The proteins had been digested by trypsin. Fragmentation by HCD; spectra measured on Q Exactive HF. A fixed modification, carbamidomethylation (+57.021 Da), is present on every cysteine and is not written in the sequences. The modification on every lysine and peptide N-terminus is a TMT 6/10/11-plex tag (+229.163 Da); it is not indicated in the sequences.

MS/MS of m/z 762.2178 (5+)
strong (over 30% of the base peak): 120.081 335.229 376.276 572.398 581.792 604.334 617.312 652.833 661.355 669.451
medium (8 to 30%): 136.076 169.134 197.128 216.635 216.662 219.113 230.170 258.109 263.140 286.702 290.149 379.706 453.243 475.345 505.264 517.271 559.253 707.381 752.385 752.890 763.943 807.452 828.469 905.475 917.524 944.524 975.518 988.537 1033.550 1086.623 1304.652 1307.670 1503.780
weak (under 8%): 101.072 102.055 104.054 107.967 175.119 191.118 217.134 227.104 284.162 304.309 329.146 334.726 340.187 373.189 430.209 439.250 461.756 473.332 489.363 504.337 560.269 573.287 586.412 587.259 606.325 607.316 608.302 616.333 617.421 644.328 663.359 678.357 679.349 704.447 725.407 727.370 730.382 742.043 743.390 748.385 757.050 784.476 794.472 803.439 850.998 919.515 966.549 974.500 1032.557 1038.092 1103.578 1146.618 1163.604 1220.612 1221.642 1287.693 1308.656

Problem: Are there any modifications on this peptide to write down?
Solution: No, none.

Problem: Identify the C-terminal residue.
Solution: K, that is, lysine.

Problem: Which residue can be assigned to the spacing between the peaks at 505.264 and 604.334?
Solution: The gap equals 99.070 and corresponds to valine (V), which has a residue mass of 99.068.

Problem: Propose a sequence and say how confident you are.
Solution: GSMVGPFQEAAFALPVSGMDKPVFTDPPVK - very high

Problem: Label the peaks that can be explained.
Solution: 101.072 = imm(Q), 102.055 = imm(E), 104.054 = imm(M), 120.081 = imm(F), 169.134 = int PV-CO, 191.118 = int AF-CO, 197.128 = int PV, 219.113 = int AF, 230.170 = whole tag, 258.109 = int QE, 284.162 = int PVS, 286.702 = y3^2, 290.149 = int AAF, 329.146 = int QEA, 335.229 = y4^2, 373.189 = int PFQ, 376.276 = y1, 430.209 = int GPFQ, 475.345 = y2, 505.264 = b3, 560.269 = int PVFTD, 572.398 = y3, 604.334 = b4, 661.355 = b5, 669.451 = y4, 784.476 = y5, 850.998 = y11^2, 905.475 = b7, 1038.092 = y15^2, 1304.652 = b11, 1503.780 = b25-NH3^2

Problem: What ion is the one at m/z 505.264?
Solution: The peak at m/z 505.264 is b3: the first 3 residues (GSM), charge 1+.

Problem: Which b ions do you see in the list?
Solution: b3, b4, b5, b7 and b11.

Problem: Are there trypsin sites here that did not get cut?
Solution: There are none.

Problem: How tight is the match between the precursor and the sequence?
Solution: The expected m/z is 762.2152, making the error +3.4 ppm.